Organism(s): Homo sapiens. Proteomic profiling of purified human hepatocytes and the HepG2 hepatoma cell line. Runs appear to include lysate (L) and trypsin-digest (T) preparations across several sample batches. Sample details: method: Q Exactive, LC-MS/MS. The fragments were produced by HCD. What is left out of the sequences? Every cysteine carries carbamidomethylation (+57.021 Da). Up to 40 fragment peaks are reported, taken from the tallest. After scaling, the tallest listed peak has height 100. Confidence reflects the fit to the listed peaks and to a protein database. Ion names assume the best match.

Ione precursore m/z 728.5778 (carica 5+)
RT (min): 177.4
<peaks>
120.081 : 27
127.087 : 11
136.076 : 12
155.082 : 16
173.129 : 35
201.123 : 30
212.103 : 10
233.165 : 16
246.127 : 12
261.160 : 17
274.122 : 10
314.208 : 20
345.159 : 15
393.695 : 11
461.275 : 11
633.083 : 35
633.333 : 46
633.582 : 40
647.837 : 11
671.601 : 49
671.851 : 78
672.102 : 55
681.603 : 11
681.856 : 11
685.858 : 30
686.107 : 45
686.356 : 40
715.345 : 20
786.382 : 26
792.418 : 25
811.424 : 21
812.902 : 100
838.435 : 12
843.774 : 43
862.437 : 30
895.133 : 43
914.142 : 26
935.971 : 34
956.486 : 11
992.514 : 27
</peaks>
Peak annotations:
136.076: immonium Y
212.103: GPG internal
246.127: a2+
274.122: b2+
345.159: b3+
715.345: b6+
786.382: b7+
792.418: y20+++
811.424: y21+++
843.774: y22+++
895.133: y24+++
914.142: y25+++
956.486: b9+
Proposed sequence: CLALQEALGPGPGPTGDDDYSRAQLLEELRRLK
Assignment confidence: fairly confident
Lower-ranked matches: none close
Chemical formula: C156H256N46O52S
Calculated mass: 3637.8522 Da
Precursor error: +0.1 ppm
Backbone bonds with an ion: 9 of 32
Protein match: Probable thioesterase PNKD (PNKD, Q8N490)
Position in protein: 347-379
Taxon: Homo sapiens
Order not fixed by the main ion series: C1-L2, L4-E6, P10-G11, P14-K33